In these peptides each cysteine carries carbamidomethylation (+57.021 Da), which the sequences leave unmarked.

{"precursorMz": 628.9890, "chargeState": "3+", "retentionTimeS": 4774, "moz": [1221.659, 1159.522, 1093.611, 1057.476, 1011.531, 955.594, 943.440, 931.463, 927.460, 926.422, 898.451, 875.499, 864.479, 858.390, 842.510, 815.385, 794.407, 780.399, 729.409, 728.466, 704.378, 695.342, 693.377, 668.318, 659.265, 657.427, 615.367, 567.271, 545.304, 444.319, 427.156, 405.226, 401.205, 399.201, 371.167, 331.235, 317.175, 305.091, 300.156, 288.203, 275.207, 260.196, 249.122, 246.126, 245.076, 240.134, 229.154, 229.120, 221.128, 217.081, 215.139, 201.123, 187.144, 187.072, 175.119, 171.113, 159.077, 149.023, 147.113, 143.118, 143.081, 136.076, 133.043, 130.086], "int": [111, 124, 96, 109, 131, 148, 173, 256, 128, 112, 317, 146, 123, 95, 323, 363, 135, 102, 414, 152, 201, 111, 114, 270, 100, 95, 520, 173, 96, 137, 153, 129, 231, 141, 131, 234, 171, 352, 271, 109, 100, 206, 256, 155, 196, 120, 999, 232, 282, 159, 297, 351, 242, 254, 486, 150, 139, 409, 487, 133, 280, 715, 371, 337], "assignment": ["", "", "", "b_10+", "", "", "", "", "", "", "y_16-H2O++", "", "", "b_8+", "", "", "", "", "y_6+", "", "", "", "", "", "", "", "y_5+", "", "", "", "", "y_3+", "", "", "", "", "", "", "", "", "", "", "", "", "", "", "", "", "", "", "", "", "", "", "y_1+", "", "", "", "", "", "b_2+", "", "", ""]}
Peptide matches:
1) AAEEEKAEQAVNPLVMR (0.90)
Modified residues: none; Monoisotopic mass: 1883.9411 Da; Mass error: +2.2 ppm; Matched intensity: 16%; Protein match: Clathrin heavy chain (A0A3Q0KQD5); Location: 1624-1640; Taxon: Schistosoma mansoni; Order taken from the database: E3-E8, Q9-A10, P13-L14, V15-M16

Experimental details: The sample was taken from Schistosoma mansoni. The sample: material: male head; time: adult, 45 days after mouse infection; sex: male. Proteins were proteolysed with trypsin.